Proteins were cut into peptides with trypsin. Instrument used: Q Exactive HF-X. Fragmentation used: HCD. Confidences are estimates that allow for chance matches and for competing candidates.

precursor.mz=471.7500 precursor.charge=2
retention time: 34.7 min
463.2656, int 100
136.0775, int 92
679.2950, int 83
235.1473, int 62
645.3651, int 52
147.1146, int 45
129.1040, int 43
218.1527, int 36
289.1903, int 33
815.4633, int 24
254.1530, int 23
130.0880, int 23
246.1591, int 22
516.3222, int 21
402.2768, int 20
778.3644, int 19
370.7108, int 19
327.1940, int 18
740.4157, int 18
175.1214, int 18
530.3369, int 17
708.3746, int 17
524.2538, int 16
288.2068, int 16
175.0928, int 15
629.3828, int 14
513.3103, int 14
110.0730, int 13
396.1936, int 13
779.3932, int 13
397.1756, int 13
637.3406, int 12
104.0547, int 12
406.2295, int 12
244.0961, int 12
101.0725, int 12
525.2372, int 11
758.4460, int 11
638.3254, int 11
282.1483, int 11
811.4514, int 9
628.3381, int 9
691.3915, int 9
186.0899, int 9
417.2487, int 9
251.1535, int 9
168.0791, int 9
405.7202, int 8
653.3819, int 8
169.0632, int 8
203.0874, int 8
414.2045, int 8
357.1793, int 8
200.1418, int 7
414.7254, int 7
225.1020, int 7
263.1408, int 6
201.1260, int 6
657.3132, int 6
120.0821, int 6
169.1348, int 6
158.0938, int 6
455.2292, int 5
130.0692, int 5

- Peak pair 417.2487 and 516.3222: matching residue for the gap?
  The separation is 99.0735, consistent with valine (V) at residue mass 99.0684.

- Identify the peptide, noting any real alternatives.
  MASHVELR - confident

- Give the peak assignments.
  175.1214 is y1 | 288.2068 is y2 | 417.2487 is y3 | 516.3222 is y4 | 653.3819 is y5 | 327.1940 is y5 2+ | 740.4157 is y6 | 370.7108 is y6 2+ | 811.4514 is y7 | 406.2295 is y7 2+ | 203.0874 is b2 | 158.0938 is y1-NH3 | 175.0928 is a2 | 104.0547 is immonium M | 110.0730 is immonium H

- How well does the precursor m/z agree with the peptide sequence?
  m/z (calc) = 471.7449; error = +10.8 ppm.

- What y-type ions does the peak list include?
  y1, y2, y3, y4, y5, y6 and y7.

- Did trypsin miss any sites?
  No, none.

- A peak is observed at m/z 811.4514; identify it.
  At m/z 811.4514 the ion is y7, which denotes the last 7 residues (ASHVELR), charge 1+.